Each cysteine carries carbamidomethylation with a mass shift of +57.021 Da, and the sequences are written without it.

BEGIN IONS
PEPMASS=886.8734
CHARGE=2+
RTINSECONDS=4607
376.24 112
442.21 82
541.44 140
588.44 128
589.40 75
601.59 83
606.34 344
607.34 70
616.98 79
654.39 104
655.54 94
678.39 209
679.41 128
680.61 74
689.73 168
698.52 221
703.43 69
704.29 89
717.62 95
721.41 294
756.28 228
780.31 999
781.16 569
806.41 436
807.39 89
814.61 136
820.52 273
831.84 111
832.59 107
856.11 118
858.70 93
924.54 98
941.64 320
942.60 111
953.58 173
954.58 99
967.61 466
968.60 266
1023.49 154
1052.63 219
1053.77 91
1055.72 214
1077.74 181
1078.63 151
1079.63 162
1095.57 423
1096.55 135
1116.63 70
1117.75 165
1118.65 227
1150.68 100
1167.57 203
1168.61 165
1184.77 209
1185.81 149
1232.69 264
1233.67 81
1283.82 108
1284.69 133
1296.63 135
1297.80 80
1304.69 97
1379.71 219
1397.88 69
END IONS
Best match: [+27.9949]-SFDYHQFVDETNDK (0.80) / S[+27.9949]FDYHQFVDETNDK (0.10)
These differ only in where the modification sits.
Protein: Apolipoprotein B-100 (APOB, P04114)
Position in protein: 2429-2442
Organism: Homo sapiens
Measured neutral mass: 1771.732 Da
Fragment ions (top candidate):
376.24 → y3
541.44 → b4
606.34 → y5
607.34 → y5 M+1
616.98 → y10^2
678.39 → b5
698.52 → y11^2
703.43 → y6-H2O
721.41 → y6
806.41 → b6
807.39 → b6 M+1
820.52 → y7
953.58 → b7
954.58 → b7 M+1
967.61 → y8
968.60 → y8 M+1
1052.63 → b8
1053.77 → b8 M+1
1095.57 → y9
1096.55 → y9 M+1
1167.57 → b9
1168.61 → b9 M+1
1232.69 → y10
1233.67 → y10 M+1
1296.63 → b10
1297.80 → b10 M+1
1379.71 → b11-H2O
1397.88 → b11

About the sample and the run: Sampled organism(s): Homo sapiens. Experimental condition: material: blood plasma, immunodepleted of 14 abundant proteins. Peptides were generated by digestion with trypsin. The instrument in this experiment was LTQ Orbitrap Elite; ions were fragmented by CID. MS2 resolution: low (0.5 m/z tolerance).